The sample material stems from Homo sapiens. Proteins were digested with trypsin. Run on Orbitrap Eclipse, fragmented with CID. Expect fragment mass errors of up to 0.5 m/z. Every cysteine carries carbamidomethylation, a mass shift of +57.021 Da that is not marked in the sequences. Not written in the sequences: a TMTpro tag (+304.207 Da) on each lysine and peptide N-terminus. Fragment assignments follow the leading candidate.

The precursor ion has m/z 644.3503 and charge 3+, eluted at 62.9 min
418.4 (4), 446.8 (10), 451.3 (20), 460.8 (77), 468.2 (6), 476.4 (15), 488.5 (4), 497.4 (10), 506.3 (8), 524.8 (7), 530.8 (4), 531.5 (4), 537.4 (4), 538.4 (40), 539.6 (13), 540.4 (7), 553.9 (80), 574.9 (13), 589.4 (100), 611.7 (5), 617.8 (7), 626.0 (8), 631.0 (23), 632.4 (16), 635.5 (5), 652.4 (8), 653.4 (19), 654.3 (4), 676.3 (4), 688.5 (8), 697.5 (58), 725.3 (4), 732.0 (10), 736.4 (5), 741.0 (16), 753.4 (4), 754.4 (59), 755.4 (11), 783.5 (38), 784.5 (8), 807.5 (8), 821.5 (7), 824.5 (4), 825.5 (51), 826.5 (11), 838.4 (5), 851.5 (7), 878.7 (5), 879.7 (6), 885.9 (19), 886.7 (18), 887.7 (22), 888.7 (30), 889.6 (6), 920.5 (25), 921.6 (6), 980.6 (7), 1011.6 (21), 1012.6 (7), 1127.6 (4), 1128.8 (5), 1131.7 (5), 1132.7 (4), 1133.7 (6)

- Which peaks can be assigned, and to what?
  y1 = 451.3 | y2 = 538.4 | y3 = 653.4 | y4 = 754.4 | y5 = 825.5 | y6 = 1011.6 | y6^2 = 506.3 | y7^2 = 574.9 | b1 = 418.4 | b3 = 652.4 | b4 = 783.5 | b5 = 920.5 | b5^2 = 460.8 | b6^2 = 553.9 | b7^2 = 589.4 | b9^2 = 697.5 | b10^2 = 741.0 | y4-H2O = 736.4 | y5-H2O = 807.5 | y6-H2O^2 = 497.4 | b8-H2O^2 = 631.0 | b10-H2O^2 = 732.0 | y3 iso1 = 654.3 | y4 iso1 = 755.4 | b4 iso1 = 784.5 | y5 iso1 = 826.5 | b5 iso1 = 921.6 | y6 iso1 = 1012.6

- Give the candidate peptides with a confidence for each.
  IYAMHWATDSK
How sure: 99%
Lower-ranked matches: nothing close

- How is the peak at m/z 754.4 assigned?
  The peak at m/z 754.4 is the ion y4, which here means the last 4 residues (TDSK), charge 1+.

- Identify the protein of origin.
  Guanine nucleotide-binding protein G(I)/G(S)/G(T) subunit beta-3 (GNB3, P16520), residues 58 to 68.